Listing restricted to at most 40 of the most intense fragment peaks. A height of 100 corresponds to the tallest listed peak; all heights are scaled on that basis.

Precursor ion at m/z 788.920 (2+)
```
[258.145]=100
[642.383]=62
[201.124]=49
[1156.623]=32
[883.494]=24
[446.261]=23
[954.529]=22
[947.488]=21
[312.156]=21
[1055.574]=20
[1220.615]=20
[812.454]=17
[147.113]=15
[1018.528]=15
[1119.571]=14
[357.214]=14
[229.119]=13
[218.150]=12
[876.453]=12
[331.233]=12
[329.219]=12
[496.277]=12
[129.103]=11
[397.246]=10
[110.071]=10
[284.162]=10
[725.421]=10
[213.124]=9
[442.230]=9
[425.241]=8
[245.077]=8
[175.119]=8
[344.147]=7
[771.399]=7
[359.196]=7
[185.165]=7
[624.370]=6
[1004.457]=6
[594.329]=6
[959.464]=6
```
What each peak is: 258.15 = b3, 642.38 = y6, 201.12 = y2-NH3, 1156.62 = y12-CH4SO, 883.49 = y9-CH4SO, 446.26 = y4, 954.53 = y10-CH4SO, 947.49 = y9, 312.16 = internal-PVD, 1055.57 = y11-CH4SO, 1220.62 = y12, 812.45 = y8-CH4SO, 147.11 = y1, 1018.53 = y10, 1119.57 = y11, 357.21 = b4, 229.12 = internal-DI, 218.15 = y2, 876.45 = y8, 331.23 = y3, 329.22 = a4, 496.28 = internal-PVDIA, 129.10 = y1-H2O, 725.42 = y7-CH4SO, 425.24 = internal-PVDI, 624.37 = y6-H2O
Leading candidate: SGLVTTAASM[Oxidation]PVDIAK - almost certain, 99%
Modifications: oxidation on M10; Calculated monoisotopic mass: 1575.8178 Da; Explained intensity: 84%; Cleavages seen: 11 of 15; Protein: Mitochondrial 2-oxoglutarate/malate carrier protein (SLC25A11, Q02978); Protein positions: 229-244; Organism: Homo sapiens; Residues whose order the peaks leave open: S1-L3, S9-M10, P11-V12

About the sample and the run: Sample organism: Homo sapiens. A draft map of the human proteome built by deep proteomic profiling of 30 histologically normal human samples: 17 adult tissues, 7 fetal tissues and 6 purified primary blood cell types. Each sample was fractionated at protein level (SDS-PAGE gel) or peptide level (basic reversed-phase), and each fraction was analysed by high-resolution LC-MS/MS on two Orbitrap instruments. Ion dissociation was performed by HCD.